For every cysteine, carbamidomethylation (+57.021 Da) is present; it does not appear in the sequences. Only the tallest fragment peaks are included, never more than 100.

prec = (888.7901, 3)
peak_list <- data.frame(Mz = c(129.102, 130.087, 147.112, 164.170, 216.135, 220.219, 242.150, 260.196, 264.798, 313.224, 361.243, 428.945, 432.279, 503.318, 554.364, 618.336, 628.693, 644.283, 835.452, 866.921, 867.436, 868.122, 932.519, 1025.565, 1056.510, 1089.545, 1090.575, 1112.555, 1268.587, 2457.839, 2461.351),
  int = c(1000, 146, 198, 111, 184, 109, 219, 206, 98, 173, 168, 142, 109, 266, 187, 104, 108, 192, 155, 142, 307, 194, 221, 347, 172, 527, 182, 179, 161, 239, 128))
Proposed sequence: KAIQLTYNPDESSKPNM[Oxidation]IDAATLK [0.85]; or KAIQLTYNPDESSKP[Oxidation]NMIDAATLK [0.05]
Localization is not certain.
Modifications: oxidation on M17
Formula: C115H190N30O40S
Bond coverage: 11 of 23
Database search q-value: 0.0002
Protein match: Fibrinogen gamma chain (FGG, P02679)
Residues: 88-111
Peptide ends: one end was not made by the enzyme
Order not shown by the fragments: K1-I3, T6-N8, P9-K14, P15-I18
Assigned peaks, assuming the first: [(129.102, "y1-18"), (1089.545, "y10"), (1025.565, "y10-64"), (503.318, "y5"), (932.519, "b8"), (260.196, "y2"), (147.112, "y1"), (644.283, "PDESSK internal"), (554.364, "b5"), (1112.555, "y20^2"), (313.224, "b3"), (361.243, "y3"), (130.087, "y1-17"), (866.921, "y16^2"), (432.279, "y4"), (618.336, "y6")]

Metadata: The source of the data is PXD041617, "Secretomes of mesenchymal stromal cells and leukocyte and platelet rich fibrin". Taxonomy: Homo sapiens. The study compares the secreted proteome of human bone marrow mesenchymal stromal cells with that of leukocyte- and platelet-rich fibrin, an established growth-factor therapy, in the context of wound healing and regeneration. Conditioned media from three donors per group were analysed by label-free quantitative proteomics, with an additional pooled sample per group. Experimental condition: material: L-PRF conditioned medium; extract: conditioned medium, 3 kDa ultrafiltration. Peptides were produced with trypsin as the protease. Fragmentation by HCD; spectra measured on LTQ Orbitrap Elite.